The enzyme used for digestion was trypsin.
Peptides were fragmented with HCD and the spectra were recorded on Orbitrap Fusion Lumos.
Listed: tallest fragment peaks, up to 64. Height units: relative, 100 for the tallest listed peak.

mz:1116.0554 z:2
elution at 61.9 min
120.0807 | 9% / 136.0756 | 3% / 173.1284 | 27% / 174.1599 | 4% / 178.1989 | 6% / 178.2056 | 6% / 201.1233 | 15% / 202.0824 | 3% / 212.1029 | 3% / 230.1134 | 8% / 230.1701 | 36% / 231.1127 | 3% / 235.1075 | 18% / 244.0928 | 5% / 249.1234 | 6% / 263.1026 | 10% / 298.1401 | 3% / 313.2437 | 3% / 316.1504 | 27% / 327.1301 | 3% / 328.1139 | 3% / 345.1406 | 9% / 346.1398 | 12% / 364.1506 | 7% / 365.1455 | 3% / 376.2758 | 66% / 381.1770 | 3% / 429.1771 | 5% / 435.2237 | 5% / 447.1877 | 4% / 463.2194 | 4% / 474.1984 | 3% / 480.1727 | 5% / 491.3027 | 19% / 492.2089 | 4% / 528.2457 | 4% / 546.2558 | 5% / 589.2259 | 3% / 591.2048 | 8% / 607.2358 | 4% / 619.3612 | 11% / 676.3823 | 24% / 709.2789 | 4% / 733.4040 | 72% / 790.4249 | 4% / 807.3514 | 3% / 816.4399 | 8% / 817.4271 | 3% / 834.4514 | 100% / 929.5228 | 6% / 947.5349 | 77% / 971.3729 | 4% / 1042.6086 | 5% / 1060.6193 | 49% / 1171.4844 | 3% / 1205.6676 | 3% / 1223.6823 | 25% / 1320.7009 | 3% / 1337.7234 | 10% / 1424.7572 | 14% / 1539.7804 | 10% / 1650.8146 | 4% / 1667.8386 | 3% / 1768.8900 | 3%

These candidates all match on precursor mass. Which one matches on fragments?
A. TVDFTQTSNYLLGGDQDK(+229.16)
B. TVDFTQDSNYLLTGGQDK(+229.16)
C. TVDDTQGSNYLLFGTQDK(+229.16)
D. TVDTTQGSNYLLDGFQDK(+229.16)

TVDFTQDSNYLLTGGQDK(+229.16), option B. Matched b and y ions: 9 for A, 19 for B, 5 for C and 5 for D.

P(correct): 0.99
Peak identities: {"376.2758": "y1", "491.3027": "y2", "619.3612": "y3", "676.3823": "y4", "733.4040": "y5", "834.4514": "y6", "947.5349": "y7", "1060.6193": "y8", "1223.6823": "y9", "1337.7234": "y10", "1424.7572": "y11", "1539.7804": "y12", "1667.8386": "y13", "1768.8900": "y14", "201.1233": "b2", "316.1504": "b3", "463.2194": "b4", "807.3514": "b7", "1171.4844": "b10", "816.4399": "y6-18", "817.4271": "y6-17", "929.5228": "y7-18", "1042.6086": "y8-18", "1205.6676": "y9-18", "1320.7009": "y10-17", "1650.8146": "y13-17", "298.1401": "b3-18", "546.2558": "b5-18", "173.1284": "a2", "435.2237": "a4", "202.0824": "internal SN", "212.1029": "internal TQ-18", "230.1134": "internal TQ", "231.1127": "internal FT-18", "235.1075": "internal DF-28", "244.0928": "internal QD", "249.1234": "internal FT", "263.1026": "internal DF", "327.1301": "internal TQD-18", "345.1406": "internal TQD", "346.1398": "internal DFT-18", "364.1506": "internal DFT", "365.1455": "internal SNY", "480.1727": "internal DSNY", "492.2089": "internal DFTQ", "120.0807": "immonium F", "136.0756": "immonium Y", "230.1701": "cleaved tag"}